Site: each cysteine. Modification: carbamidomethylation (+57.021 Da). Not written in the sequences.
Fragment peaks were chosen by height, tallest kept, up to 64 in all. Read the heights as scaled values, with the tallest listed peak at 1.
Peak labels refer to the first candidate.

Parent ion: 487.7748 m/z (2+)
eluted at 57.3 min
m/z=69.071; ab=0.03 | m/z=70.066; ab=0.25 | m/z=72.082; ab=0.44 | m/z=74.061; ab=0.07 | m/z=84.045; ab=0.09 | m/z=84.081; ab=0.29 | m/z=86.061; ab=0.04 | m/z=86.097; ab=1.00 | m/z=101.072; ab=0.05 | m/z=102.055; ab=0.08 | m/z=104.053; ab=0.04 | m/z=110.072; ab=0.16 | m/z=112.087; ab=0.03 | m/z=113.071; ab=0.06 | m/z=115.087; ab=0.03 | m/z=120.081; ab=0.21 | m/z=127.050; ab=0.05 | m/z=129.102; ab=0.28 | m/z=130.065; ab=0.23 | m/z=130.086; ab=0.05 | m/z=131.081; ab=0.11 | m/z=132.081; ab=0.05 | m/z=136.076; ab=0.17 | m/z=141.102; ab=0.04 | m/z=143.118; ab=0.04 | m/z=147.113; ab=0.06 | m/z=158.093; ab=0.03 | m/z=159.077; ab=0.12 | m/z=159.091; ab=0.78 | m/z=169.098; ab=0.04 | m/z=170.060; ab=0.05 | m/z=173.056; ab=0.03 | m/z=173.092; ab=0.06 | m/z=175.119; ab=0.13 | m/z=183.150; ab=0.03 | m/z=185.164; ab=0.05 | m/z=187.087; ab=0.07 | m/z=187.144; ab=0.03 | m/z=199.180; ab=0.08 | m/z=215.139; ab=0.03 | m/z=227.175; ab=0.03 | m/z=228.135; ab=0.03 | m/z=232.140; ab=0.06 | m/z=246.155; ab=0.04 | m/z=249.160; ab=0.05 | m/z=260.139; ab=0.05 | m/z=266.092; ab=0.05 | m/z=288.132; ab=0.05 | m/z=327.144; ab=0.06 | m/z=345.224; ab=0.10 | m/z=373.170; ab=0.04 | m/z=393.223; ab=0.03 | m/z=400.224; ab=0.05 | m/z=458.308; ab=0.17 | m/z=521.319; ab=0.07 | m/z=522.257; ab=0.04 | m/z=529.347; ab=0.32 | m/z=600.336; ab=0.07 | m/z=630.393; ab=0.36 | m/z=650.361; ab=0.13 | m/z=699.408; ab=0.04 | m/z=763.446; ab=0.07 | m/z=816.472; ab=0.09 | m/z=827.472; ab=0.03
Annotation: 86.097 [L/I immonium] | 159.091 [W immonium] | 630.393 [y6] | 529.347 [y5] | 458.308 [y4] | 159.077 [b2] | 131.081 [a2] | 345.224 [y3] | 816.472 [y7] | 199.180 [int. II-28] | 74.061 [T immonium] | 232.140 [y2] | 327.144 [b3-18] | 173.092 [int. TA] | 260.139 [int. TW-28] | 400.224 [y7-17^2+] | 288.132 [int. TW] | 227.175 [int. II] | 112.087 [R-17 immonium]
ID: GTWTAIIRG [99%]
Mods: none; Calculated monoisotopic mass: 973.5345 Da; Explained intensity: 48%; Protein: FAS1-like dehydratase domain-containing protein (MXAN_3018, Q1D7Z6)
Another precursor seems to contribute: KVTAEAVIEAFRK (3+, m/z 487.95): 147.113 [y1] | 521.319 [y4] | 600.336 [b6] | 650.361 [y5] | 763.446 [y6]

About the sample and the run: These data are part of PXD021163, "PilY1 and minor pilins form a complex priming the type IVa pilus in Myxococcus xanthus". Organism: Myxococcus xanthus DK 1622. Sample conditions: strain: DK1622 derivative. The enzyme used for digestion was trypsin. What were the spectra measured on? Q Exactive.